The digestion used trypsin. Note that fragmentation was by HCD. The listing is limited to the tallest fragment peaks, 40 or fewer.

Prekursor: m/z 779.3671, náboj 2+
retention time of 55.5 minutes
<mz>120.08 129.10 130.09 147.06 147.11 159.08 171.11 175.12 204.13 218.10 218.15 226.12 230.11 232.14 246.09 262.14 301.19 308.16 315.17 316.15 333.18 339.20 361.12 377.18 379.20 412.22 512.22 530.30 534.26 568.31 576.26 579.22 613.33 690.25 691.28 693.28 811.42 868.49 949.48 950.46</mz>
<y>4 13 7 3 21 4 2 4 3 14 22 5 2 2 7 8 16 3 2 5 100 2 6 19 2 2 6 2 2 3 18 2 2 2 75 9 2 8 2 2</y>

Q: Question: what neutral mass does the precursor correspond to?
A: 1556.720 Da = 2 × (m/z − 1.00728).

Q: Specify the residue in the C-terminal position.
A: Lysine (K).

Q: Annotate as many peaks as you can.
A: 147.11 [y(1)] | 301.19 [y(3)] | 218.10 [a(2)] | 129.10 [y(1)-H2O] | 868.49 [y(8)] | 130.09 [y(1)-NH3] | 246.09 [b(2)] | 361.12 [b(3)] | 147.06 [a(1)] | 568.31 [internal PQLTQ] | 204.13 [y(2)] | 412.22 [y(4)-NH3] | 530.30 [y(5)] | 339.20 [internal PQL] | 690.25 [b(7)]

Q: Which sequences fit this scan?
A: [Carbamyl]-MADSGGQPQLTQPGK
How sure: confident, 99%

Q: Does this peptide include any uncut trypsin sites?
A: No missed sites.

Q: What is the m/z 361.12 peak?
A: Assignment for m/z 361.12: b(3), i.e. the first 3 residues (MAD), charge 1+.